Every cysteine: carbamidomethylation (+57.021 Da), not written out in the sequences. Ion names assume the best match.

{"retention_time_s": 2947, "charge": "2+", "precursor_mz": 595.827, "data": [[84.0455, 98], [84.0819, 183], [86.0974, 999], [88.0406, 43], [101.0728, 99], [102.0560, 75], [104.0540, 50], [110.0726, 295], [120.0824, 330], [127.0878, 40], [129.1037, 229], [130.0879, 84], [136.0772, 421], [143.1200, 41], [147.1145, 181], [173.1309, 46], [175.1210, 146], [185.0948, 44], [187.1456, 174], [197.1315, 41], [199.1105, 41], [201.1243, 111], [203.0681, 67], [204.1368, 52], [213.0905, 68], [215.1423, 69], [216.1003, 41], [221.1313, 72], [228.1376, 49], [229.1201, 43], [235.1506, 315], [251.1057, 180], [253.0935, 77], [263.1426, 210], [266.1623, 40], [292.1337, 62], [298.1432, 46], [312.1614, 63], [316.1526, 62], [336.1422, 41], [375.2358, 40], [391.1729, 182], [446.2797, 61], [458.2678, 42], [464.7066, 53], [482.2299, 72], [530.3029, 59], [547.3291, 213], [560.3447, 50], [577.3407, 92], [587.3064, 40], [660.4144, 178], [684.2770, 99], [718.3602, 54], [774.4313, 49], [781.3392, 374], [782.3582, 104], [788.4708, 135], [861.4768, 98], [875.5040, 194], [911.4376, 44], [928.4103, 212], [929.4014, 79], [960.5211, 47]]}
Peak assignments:
  175.12 y1+
  375.24 y3+
  446.28 y4+
  547.33 y5+
  660.41 y6+
  788.47 y7+
  875.50 y8+
  203.07 b2+
  316.15 b3+
  530.30 y5-NH3+
  298.14 b3-H2O+
  587.31 p-NH3++
  84.05 Q-NH3 immonium
  86.10 L/I immonium
  88.04 D immonium
  101.07 Q immonium
Top candidate: SDLSQLTASIR
Reliability: 90%
Mods: none
Elemental formula: C49H87N15O19
Monoisotopic mass: 1189.6303 Da
Backbone bonds with an ion: 8 of 10
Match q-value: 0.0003
Protein's organism: Homo sapiens
Precursor neutral mass: 1189.639 Da
Peptide ends: one end was not made by the enzyme
Residues whose order the peaks leave open: S1-D2, S9-I10

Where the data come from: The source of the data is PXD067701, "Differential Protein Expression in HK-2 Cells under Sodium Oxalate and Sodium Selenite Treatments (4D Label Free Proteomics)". Sample species: Homo sapiens. Sample details: strain: HK-2; material: cells. Proteolysis: trypsin. Instrument and fragmentation method: Q Exactive, HCD.